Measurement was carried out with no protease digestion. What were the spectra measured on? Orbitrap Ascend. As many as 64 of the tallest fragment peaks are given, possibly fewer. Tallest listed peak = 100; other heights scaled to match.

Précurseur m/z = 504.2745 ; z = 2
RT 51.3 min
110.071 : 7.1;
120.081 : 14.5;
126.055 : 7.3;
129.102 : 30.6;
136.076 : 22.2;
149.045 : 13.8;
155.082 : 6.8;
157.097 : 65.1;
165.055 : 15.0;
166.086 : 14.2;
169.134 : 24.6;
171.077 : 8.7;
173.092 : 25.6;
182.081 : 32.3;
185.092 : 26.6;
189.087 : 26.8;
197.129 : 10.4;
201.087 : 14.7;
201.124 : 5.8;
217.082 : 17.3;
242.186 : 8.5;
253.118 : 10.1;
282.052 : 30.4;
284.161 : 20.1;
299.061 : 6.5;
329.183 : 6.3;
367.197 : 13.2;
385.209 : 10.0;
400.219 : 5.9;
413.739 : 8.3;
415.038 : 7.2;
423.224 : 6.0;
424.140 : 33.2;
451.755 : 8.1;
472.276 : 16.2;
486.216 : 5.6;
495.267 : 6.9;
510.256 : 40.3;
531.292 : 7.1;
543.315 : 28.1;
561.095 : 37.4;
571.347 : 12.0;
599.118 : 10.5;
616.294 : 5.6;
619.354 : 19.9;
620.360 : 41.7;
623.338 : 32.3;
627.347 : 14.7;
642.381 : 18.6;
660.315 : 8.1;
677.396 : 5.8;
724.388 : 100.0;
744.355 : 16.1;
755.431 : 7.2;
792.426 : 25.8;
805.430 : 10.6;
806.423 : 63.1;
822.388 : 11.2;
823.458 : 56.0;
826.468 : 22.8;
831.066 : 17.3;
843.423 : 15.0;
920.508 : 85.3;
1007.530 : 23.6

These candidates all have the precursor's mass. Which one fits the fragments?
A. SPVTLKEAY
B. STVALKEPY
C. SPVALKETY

A = SPVTLKEAY. b and y ion matches: 13 for A, 6 for B and 8 for C.

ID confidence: near certain, 99%
Fragment matches: 136.076 (immonium Y), 157.097 (a2), 169.134 (internal PV-CO), 173.092 (internal EA-CO), 182.081 (y1), 185.092 (b2), 197.129 (internal PV), 201.087 (internal EA), 201.124 (internal VT), 242.186 (internal LK), 253.118 (y2), 284.161 (b3), 329.183 (internal KEA), 367.197 (b4-H2O), 385.209 (b4), 413.739 (b8^2+), 451.755 (y8-H2O^2+), 472.276 (internal TLKE), 495.267 (precursor-H2O^2+), 510.256 (y4), 623.338 (y5), 724.388 (y6), 755.431 (b7), 806.423 (y7-NH3), 823.458 (y7), 826.468 (b8), 920.508 (y8)